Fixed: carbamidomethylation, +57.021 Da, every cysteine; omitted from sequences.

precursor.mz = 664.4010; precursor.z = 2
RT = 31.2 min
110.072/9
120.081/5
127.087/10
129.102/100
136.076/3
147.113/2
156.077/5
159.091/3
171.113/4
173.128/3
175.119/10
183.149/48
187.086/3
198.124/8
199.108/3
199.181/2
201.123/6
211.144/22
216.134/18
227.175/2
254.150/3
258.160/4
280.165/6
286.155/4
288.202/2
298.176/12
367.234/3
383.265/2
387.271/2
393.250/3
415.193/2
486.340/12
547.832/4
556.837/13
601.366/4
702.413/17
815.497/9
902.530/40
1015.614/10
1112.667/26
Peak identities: y1 +R at 175.119, y2 +L at 288.202, y3 +V at 387.271, y4 +V at 486.340, y5 +D at 601.366, y6 +T at 702.413, y7 +I at 815.497, y8 +S at 902.530, y9 +L at 1015.614, y10 +P at 1112.667, y10++ at 556.837, b2 +SK at 216.134, y10-H2O++ at 547.832, b2-H2O at 198.124, b2-NH3 at 199.108, internal-LS-CO at 173.128, internal-PL-CO at 183.149, internal-LS at 201.123, internal-PL at 211.144, internal-PLS-H2O at 280.165, internal-PLS at 298.176
Match: SKPLSITDVVLR, very strong, 99%
Modifications: none
Formula: C59H106N16O18
Calculated mass: 1326.7871 Da
Precursor mass error: +0.3 ppm
Matched intensity: 62%
Order not shown by the fragments: S1-K2

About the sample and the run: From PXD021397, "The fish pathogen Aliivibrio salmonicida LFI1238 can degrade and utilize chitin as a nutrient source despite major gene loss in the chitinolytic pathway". Sample origin: Aliivibrio salmonicida LFI1238. Conditions of this sample: strain: LFI1238; medium: minimal medium with 1% beta-chitin as sole carbon source; time: mid-exponential phase. Protease: trypsin. Spectra were recorded on Q Exactive using HCD fragmentation.